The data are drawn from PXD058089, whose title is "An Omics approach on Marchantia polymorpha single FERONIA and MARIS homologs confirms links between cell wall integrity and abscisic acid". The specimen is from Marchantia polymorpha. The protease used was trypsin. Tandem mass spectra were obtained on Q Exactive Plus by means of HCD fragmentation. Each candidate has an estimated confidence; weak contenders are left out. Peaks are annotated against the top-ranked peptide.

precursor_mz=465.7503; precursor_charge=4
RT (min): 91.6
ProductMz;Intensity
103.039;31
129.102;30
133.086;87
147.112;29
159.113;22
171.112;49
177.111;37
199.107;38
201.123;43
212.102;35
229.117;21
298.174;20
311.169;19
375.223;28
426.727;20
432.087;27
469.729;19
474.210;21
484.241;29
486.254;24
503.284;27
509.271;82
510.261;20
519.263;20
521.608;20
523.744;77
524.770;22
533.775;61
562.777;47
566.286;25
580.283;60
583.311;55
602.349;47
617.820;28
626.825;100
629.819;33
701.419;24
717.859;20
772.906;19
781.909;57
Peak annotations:
147.11,y1 +K
375.22,y3 +VE
503.28,y4 +Q
602.35,y5 +V
701.42,y6 +V
484.24,y8(2+) +D[Cation:Ca]L
533.78,y9(2+) +V
583.31,y10(2+) +V
626.83,y11(2+) +S
781.91,y14(2+) +PNV
298.17,b3 +VPT
509.27,b5 +PN
129.10,y1-18
486.25,y4-17
524.77,y9-18(2+)
617.82,y11-18(2+)
772.91,y14-18(2+)
171.11,PT-28 internal
199.11,PT internal
201.12,VE-28 internal
212.10,PN internal
229.12,VE internal
311.17,PNV internal
Proposed peptide: VPTPNVSVVDLVVQVEK plus a calcium ion in place of two protons (+37.947 Da), site not determined, 0.90
From protein: Glyceraldehyde-3-phosphate dehydrogenase (AXG93_4577s1050, A0A176W4W7); Species: Marchantia polymorpha